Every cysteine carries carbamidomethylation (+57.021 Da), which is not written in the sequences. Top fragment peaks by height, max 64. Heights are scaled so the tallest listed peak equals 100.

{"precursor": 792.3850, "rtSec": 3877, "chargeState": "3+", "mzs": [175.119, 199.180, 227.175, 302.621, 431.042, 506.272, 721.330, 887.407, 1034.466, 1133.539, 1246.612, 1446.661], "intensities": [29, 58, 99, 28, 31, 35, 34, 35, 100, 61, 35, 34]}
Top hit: ILVSEEEEEAIVFDEHPYAR
Est. probability: 90%
Competing matches: none
Mods: none | Formula: C106H159N25O37 | Calculated mass: 2374.1329 Da | Share of listed intensity explained: 78% | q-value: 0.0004 | Protein: Fructose-1,6-bisphosphatase (ASPBRDRAFT_126596, A0A1L9UH61) | Precursor neutral mass: 2374.133 Da
Fragment annotation: y(1) at 175.12, y(4) at 506.27, y(7) at 887.41, y(8) at 1034.47, y(9) at 1133.54, y(10) at 1246.61, b(2) at 227.18, a(2) at 199.18

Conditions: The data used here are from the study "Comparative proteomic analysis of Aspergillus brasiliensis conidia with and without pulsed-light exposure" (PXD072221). The sample material stems from Aspergillus brasiliensis CBS 101740. Recorded for this sample: strain: CBS 101740; material: conidia; treatment: pulsed light; dose: 1.24 J/cm2. The peptides come from proteins digested with trypsin. The mass spectrometer used for acquisition was Q Exactive HF.